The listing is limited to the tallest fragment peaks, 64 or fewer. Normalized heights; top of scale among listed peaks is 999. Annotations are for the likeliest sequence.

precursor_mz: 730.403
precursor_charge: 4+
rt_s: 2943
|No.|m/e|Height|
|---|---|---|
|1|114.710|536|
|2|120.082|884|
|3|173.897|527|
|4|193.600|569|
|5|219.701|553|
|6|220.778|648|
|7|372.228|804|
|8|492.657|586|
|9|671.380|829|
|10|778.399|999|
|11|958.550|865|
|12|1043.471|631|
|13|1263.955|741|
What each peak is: y3+ +PQK = 372.228, y6+ +DAL = 671.380, y16++ = 958.550, b7+ = 778.399, imm. F = 120.082
Candidate: MPEHAVLPQPLYREVVQFIDALPQK (low, 60%)
Precursor neutral mass: 2917.583 Da

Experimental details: The protein sample was treated with trypsin for digestion. Measured on Orbitrap Exploris 480 (HCD).